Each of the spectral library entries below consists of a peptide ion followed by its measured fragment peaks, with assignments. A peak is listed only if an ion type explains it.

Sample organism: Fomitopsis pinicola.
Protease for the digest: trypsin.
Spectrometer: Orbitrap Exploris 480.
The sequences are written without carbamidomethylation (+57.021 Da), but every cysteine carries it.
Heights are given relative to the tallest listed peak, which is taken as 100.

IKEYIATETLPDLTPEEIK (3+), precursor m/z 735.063
{129.102, 31} = y1-18
{136.076, 17} = Y immonium
{147.113, 14} = y1
{185.093, 15} = int PD-28
{213.087, 33} = int PD
{242.186, 10} = b2
{260.197, 10} = y2
{326.171, 14} = int LPD
{356.146, 18} = int PEE
{427.222, 15} = int TLPD
{441.233, 7} = int ETLP
{516.269, 10} = b9-18(2+)
{521.279, 36} = y9(2+)
{615.335, 70} = y5
{647.365, 8} = b5
{716.378, 17} = y6
{718.405, 12} = b6
{744.391, 8} = b13(2+)
{829.469, 23} = y7
{944.497, 23} = y8
{948.515, 10} = b8
{1023.534, 8} = y9-18
{1031.536, 21} = b9-18
{1041.544, 100} = y9
{1049.551, 20} = b9
Posterior probability: 99%

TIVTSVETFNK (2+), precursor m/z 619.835
{120.081, 4} = F immonium
{129.102, 9} = y1-18
{173.129, 4} = int VT-28
{187.144, 100} = a2
{201.123, 6} = int VT
{215.139, 47} = b2
{261.156, 7} = y2
{408.224, 8} = y3
{509.273, 6} = y4
{638.317, 7} = y5
{737.391, 5} = y6
{824.415, 14} = y7
{925.464, 25} = y8
{1006.534, 3} = y9-18
{1024.521, 27} = y9
Posterior probability: 99%

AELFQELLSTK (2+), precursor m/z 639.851
{120.081, 100} = F immonium
{129.102, 28} = y1-18
{130.086, 18} = y1-17
{147.113, 19} = y1
{173.093, 27} = a2
{201.086, 59} = b2
{314.171, 15} = b3
{335.193, 13} = y3
{690.398, 18} = y6
{801.431, 15} = y7-17
{965.530, 28} = y8
Posterior probability: 99%